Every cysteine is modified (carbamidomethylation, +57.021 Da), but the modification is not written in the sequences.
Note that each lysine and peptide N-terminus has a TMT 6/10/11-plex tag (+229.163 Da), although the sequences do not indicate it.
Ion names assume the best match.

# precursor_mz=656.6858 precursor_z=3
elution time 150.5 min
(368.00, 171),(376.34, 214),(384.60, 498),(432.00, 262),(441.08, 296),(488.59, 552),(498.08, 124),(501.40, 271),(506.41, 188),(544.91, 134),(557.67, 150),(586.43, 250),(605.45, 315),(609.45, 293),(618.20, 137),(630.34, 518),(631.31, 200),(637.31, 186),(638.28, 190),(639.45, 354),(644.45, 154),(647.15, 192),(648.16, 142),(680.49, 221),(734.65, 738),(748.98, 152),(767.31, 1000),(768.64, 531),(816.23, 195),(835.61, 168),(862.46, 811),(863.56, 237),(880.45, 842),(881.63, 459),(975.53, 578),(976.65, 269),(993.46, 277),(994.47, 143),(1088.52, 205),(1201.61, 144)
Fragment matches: 767.31 -> y5, 880.45 -> y6, 862.46 -> b5, 734.65 -> b10²⁺, 975.53 -> b6, 488.59 -> b6²⁺ or y11³⁺, 630.34 -> y4, 881.63 -> y6 isotope, 605.45 -> b3, 441.08 -> y6²⁺, 993.46 -> y7, 501.40 -> y3, 976.65 -> b6 isotope, 863.56 -> b5 isotope, 1088.52 -> b7, 631.31 -> y4 isotope, 816.23 -> b11²⁺, 506.41 -> b2, 1201.61 -> b8, 994.47 -> y7 isotope, 618.20 -> y9²⁺, 544.91 -> b7²⁺ or y8-H2O²⁺
Peptide candidates: {"FEVEQLILHEYYR": "very high, 99%"}
Molecular formula: C90[13C]4H139N20[15N]O25 | Calculated monoisotopic mass: 1967.0356 Da | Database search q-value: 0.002 | Residues the ladder does not order: F1-E2, Y12-R13

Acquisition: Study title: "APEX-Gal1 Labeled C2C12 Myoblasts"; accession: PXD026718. Species: Mus musculus. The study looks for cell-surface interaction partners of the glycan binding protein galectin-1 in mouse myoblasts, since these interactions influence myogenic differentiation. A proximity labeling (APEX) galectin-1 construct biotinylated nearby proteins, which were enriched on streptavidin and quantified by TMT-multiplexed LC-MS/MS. The sample: strain: C2C12; material: myoblast cells; treatment: APEX-galectin-1 proximity labeling; extract: streptavidin enrichment of biotinylated proteins. The enzyme used for digestion was trypsin. MS instrument: Orbitrap Fusion | fragmentation: CID. Fragment m/z values are accurate only to about 0.5.